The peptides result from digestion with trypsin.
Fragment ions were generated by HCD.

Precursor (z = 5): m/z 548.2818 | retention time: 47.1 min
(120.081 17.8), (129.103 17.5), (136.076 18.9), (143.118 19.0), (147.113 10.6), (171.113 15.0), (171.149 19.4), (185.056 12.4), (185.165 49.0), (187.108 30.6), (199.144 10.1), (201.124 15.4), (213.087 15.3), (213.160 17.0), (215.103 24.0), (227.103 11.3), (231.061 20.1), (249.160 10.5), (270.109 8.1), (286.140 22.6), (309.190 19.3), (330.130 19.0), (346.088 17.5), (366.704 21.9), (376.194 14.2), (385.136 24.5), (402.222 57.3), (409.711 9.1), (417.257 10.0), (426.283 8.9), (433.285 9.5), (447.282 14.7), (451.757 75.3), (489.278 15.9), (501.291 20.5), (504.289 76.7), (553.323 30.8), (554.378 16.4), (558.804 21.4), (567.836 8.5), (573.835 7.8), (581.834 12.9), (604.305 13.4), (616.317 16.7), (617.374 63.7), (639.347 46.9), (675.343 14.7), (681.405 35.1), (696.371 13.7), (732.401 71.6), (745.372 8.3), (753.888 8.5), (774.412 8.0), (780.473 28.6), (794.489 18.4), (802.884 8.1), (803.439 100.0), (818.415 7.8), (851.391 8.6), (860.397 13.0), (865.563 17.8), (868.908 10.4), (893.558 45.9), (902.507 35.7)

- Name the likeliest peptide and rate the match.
  * VLGRKPELPDGDNDDDVVADISNRK, 0.99

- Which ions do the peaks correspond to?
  {"y7": 803.439, "y4": 504.289, "y8 2+": 451.757, "y6": 732.401, "y5": 617.374, "y7 2+": 402.222, "a2": 185.165, "b12 2+": 639.347, "b8": 893.558, "y8": 902.507, "b10 2+": 553.323, "int(DV-CO)": 187.108, "b7": 780.473, "int(PDGD)": 385.136, "int(DV)": 215.103, "int(VAD)": 286.140, "y6 2+": 366.704, "y10 2+": 558.804, "y9 2+": 501.291, "int(DD)": 231.061, "int(VV-CO)": 171.149, "y5 2+": 309.190, "int(LG-CO)": 143.118, "int(DDV)": 330.130, "a8": 865.563, "y1-H2O": 129.103, "int(DDD)": 346.088, "b2": 213.160, "y11 2+": 616.317, "b5": 554.378, "int(IS)": 201.124, "int(PD)": 213.087, "int(LG)": 171.113, "b8 2+": 447.282, "b13 2+": 696.371, "b16-NH3 2+": 860.397, "b11 2+": 581.834, "int(PE)": 227.103, "y1": 147.113, "b16 2+": 868.908, "int(VV)": 199.144, "y3": 417.257, "b4": 426.283, "b14 2+": 753.888, "b21 3+": 745.372, "b15-NH3 2+": 802.884, "int(PDG)": 270.109}

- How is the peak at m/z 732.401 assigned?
  The identity of the m/z 732.401 peak is y6: the last 6 residues (DISNRK), charge 1+.

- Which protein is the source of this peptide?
  Scinderin (Scin, Q60604), residues 223 to 247.

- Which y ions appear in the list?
  y1, y3, y4, y5, y6, y7, y8, y9, y10 and y11.